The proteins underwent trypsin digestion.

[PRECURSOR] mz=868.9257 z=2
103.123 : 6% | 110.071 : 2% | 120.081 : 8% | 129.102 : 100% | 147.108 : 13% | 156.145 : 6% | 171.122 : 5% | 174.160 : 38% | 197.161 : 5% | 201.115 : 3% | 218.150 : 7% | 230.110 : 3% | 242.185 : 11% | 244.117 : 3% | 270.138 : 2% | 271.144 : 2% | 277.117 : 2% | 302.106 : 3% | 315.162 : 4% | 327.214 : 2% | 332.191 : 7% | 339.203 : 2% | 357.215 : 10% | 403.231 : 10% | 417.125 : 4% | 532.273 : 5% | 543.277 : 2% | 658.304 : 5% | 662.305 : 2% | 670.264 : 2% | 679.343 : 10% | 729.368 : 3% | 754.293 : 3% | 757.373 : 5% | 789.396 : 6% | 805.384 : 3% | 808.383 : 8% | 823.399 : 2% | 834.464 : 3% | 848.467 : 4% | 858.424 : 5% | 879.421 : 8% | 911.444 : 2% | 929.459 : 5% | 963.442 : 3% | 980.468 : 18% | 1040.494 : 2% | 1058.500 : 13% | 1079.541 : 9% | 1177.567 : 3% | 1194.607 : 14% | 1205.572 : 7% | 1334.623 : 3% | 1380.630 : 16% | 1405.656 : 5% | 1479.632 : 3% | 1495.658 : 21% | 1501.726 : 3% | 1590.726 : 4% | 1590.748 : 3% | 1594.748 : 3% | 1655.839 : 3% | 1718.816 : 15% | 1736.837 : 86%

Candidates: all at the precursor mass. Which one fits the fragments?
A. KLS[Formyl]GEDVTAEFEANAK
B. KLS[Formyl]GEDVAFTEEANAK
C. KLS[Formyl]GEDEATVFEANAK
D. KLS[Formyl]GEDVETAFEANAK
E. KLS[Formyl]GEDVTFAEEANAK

Choice A, KLS[Formyl]GEDVTAEFEANAK. b and y ions matched in the spectrum: 24 for A, 18 for B, 18 for C, 20 for D and 20 for E.

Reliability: fairly confident
Ions assigned: y2 = 218.150, y3 = 332.191, y4 = 403.231, y5 = 532.273, y6 = 679.343, y7 = 808.383, y8 = 879.421, y9 = 980.468, y10 = 1079.541, y12++ = 662.305, y13 = 1380.630, y14 = 1495.658, b2 = 242.185, b3 = 357.215, b5 = 543.277, b6 = 658.304, b7 = 757.373, b8 = 858.424, b9 = 929.459, b10 = 1058.500, b11 = 1205.572, b12 = 1334.623, b13 = 1405.656, b15 = 1590.726, y1-H2O = 129.102, y3-NH3 = 315.162, y9-NH3 = 963.442, b3-H2O = 339.203, b9-H2O = 911.444, b10-H2O = 1040.494, a11 = 1177.567, prec = 1736.837, internal-S[Formyl]GED = 417.125, immonium F = 120.081